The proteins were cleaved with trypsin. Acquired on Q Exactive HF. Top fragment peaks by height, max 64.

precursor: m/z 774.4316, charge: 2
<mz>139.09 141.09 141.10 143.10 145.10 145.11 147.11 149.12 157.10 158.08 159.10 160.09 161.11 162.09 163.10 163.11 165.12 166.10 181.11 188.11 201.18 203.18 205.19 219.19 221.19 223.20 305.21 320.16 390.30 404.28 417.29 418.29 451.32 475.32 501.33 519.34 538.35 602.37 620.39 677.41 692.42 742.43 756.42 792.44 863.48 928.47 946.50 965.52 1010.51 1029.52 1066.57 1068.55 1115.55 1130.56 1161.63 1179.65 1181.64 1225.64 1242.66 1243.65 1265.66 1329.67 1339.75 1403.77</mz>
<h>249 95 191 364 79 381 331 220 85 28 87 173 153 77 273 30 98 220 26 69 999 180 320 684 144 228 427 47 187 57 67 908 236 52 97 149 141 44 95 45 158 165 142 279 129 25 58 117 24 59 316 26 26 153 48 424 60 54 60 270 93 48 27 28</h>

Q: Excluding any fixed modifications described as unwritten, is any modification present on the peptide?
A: Yes, as follows: an iTRAQ 8-plex tag on the N-terminus, oxidation on M7 and an iTRAQ 8-plex tag on K9.

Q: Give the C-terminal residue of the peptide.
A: Residue: lysine (K).

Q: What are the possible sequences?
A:
  (itraq8)-ITTGDAM(ox)SK(itraq8) (0.99)

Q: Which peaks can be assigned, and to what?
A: 305.21 -> tag ion, 390.30 -> a1, 418.29 -> b1, 451.32 -> y1, 501.33 -> b2-H2O, 519.34 -> b2, 538.35 -> y2, 602.37 -> b3-H2O, 620.39 -> b3, 677.41 -> b4, 692.42 -> y4-CH4SO, 742.43 -> parent-CH4SO 2+, 756.42 -> y4, 792.44 -> b5, 863.48 -> b6, 928.47 -> y6, 965.52 -> y7-CH4SO, 1010.51 -> b7, 1029.52 -> y7, 1066.57 -> y8-CH4SO, 1130.56 -> y8

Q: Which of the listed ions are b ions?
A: b1, b2, b3, b4, b5, b6 and b7.

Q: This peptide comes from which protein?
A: Coactosin-like protein (A0A3Q1G764), residues 64 to 72.

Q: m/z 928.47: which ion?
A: The peak at m/z 928.47 is assigned to y6, which represents the last 6 residues (GDAMSK), charge 1+.